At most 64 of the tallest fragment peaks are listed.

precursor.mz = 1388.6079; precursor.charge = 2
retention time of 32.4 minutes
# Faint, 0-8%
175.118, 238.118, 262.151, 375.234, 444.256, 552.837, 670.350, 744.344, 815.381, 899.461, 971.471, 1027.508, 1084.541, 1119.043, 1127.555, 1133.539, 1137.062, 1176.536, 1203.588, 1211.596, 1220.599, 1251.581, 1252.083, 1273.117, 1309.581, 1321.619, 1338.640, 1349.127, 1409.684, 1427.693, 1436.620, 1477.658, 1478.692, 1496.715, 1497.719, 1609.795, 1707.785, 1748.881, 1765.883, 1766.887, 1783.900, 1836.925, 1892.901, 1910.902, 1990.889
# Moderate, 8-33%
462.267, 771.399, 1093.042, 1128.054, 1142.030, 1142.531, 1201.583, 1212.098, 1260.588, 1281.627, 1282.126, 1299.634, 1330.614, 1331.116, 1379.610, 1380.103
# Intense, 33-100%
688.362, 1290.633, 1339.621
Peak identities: 175.118 y1 +R, 262.151 y2 +S, 375.234 y3 +L, 462.267 y4 +S, 688.362 y6 +PE, 1436.620 y13, 1707.785 y16 +LSA, 1142.030 y22++, 1309.581 y25++ +PAS(ph), 1477.658 b15, 444.256 y4-H2O, 670.350 y6-H2O, 771.399 y7-H3PO4, 899.461 y8-H3PO4, 1027.508 y10-H3PO4, 1201.583 y12-H3PO4, 1338.640 y13-H3PO4, 1409.684 y14-H3PO4, 1496.715 y15-H3PO4, 1609.795 y16-H3PO4, 1765.883 y18-H3PO4, 1836.925 y19-H3PO4, 1093.042 y22-H3PO4++, 1176.536 y23-H3PO4++, 1260.588 y25-H3PO4++, 238.118 b3-H2O, 744.344 b8-H3PO4, 815.381 b9-H3PO4, 971.471 b11-H3PO4, 1990.889 b21-H3PO4, 1339.621 precursor-H3PO4++, 1379.610 precursor-H2O++, 1380.103 precursor-NH3++, 1142.531 y22++ iso1, 1497.719 y15-H3PO4 iso1, 1766.887 y18-H3PO4 iso1
Candidate peptides: {"SAPAS(ph)PNHAGVLSAHSSGAQT(ph)PESLSR": "probable"}
Modifications: phosphorylation on S5 and phosphorylation on T21
Molecular formula: C108H176N36O46P2
Precursor mass error: -0.1 ppm
Matched intensity: 63%
Backbone bonds with an ion: 10 of 26
Precursor neutral mass: 2775.201 Da

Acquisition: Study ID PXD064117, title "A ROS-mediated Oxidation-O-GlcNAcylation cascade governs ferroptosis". Species of origin: Homo sapiens. Sample details: material: immunoprecipitated FOXK2 protein; extract: FOXK2 immunoprecipitation, S-Trap digest. The peptides come from proteins digested with trypsin. Spectra were recorded on Orbitrap Fusion Lumos using HCD fragmentation.